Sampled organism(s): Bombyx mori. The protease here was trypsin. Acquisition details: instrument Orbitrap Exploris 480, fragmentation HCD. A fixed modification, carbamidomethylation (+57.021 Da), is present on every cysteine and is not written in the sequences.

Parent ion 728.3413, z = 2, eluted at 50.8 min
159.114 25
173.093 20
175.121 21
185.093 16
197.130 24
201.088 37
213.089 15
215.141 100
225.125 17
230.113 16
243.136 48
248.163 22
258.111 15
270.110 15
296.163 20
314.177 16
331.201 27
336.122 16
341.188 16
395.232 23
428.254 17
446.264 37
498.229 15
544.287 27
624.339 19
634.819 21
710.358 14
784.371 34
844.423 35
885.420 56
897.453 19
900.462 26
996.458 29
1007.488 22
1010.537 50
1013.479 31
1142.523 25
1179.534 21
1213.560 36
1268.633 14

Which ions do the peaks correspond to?
y(2) at 248.163, y(3) at 395.232, y(5) at 624.339, y(6) at 784.371, y(7) at 885.420, y(8) at 1013.479, y(9) at 1142.523, y(10) at 1213.560, b(2) at 243.136, b(3) at 314.177, y(8)-NH3 at 996.458, b(2)-H2O at 225.125, b(3)-H2O at 296.163, a(2) at 215.141, int. AE-CO at 173.093, int. AE at 201.088, int. QT at 230.113, int. EQ at 258.111

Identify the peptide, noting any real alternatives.
- ELAEQTCTQFTK, 90%

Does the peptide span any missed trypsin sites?
It has none.

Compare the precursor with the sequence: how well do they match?
The calculated value is m/z 728.3428, and the resulting error is -2.1 ppm.